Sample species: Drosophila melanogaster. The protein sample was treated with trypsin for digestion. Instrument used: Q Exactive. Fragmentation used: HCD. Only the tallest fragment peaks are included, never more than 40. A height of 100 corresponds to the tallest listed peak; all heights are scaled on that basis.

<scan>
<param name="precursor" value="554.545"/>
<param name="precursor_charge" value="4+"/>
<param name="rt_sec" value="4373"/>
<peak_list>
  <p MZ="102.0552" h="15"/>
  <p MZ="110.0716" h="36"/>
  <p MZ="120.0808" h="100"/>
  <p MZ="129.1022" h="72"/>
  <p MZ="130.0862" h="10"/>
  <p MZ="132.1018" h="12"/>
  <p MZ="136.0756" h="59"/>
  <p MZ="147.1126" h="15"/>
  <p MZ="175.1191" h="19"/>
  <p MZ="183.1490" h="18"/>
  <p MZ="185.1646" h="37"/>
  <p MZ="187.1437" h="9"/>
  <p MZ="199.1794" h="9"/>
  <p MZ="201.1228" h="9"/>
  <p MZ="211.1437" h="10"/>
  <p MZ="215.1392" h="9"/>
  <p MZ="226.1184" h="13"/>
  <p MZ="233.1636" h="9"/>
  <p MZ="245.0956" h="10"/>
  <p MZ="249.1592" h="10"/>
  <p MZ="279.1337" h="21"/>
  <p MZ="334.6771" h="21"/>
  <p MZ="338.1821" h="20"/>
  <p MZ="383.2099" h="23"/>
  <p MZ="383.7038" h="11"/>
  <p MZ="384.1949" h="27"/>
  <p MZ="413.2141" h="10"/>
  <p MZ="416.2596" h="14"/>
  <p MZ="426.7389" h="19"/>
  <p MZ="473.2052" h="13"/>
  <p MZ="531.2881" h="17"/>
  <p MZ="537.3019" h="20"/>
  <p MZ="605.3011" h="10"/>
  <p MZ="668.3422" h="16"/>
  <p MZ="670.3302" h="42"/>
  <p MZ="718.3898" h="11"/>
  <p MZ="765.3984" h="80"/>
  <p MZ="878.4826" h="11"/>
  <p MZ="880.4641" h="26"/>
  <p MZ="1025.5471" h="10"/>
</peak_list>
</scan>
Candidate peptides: {"VLDKPM[Oxidation]LDVYFLPHDLQR": "90%"}
Elemental formula: C102H159N25O28S; Matched intensity: 55%; Backbone bonds with an ion: 7 of 17; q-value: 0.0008; Organism: Drosophila melanogaster; Order taken from the database: V1-Y10, L16-Q17
Explained peaks: 120.0808 is F immonium, 765.3984 is y6, 136.0756 is Y immonium, 185.1646 is a2, 110.0716 is H immonium, 383.2099 is y6^2, 334.6771 is y5^2, 175.1191 is y1, 183.1490 is LP-28 internal, 531.2881 is y4, 668.3422 is y5, 416.2596 is y3, 473.2052 is PM[Oxidation]LD internal, 878.4826 is y7, 245.0956 is PM[Oxidation] internal, 211.1437 is LP internal, 1025.5471 is y8